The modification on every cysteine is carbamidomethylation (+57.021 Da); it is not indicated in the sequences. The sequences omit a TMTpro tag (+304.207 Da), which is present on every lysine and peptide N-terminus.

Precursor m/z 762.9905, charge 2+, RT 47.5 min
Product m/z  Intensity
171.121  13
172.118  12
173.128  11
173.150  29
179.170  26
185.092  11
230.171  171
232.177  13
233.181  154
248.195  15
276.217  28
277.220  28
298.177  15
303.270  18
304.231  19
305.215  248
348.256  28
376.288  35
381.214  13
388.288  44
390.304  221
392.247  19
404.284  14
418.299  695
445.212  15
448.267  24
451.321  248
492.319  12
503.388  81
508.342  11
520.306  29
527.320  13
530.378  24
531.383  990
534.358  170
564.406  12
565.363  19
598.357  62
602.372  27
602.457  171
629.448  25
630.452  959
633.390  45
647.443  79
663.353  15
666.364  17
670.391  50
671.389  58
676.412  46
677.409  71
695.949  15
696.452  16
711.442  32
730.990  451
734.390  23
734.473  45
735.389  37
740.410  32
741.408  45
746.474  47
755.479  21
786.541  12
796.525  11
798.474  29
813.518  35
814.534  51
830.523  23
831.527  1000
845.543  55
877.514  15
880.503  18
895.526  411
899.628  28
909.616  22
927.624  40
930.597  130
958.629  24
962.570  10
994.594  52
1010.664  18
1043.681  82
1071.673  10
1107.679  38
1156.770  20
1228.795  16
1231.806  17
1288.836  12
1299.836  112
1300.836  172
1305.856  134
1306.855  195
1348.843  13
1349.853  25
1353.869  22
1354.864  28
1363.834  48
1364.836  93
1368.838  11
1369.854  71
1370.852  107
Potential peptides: {"LLVPSLM(ox)K": 0.99}
Modified residues: oxidation on M7
Elemental formula: C58[13C]14H127N11[15N]4O17S
Error: +3.8 ppm
Explained intensity: 71%
Backbone bonds with an ion: 7 of 7
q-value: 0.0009
Source protein: Ubiquitin conjugation factor E4 B (UBE4B, O95155)
Residues: 965-972
Taxon: Homo sapiens
Precursor neutral mass: 1523.966 Da
Order not fixed by the main ion series: none
Annotation:
y1	451.32
y2	598.36
y3	711.44
y4	798.47
y5	895.53
y5^2+	448.27
y6	994.59
y7	1107.68
b1	418.30
b2	531.38
b3	630.45
b5	814.53
b6	927.62
y2-64	534.36
y3-64	647.44
y4-64	734.47
y5-64	831.53
y5-18	877.51
y6-64	930.60
y7-64	1043.68
b5-18	796.53
b6-18	909.62
b7-64	1010.66
a1	390.30
a2	503.39
a3	602.46
a5	786.54
a6	899.63
p-64^2+	730.99
PS internal	185.09
PSL internal	298.18
PSLM(ox) internal	445.21
cleaved tag	305.22

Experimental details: This sample is of Homo sapiens origin. Experimental condition: material: cells; health: childhood B cell precursor acute lymphoblastic leukemia; extract: soluble protein after heat treatment; fraction: 56. Enzyme: trypsin. MS instrument: Q Exactive HF | fragmentation: HCD.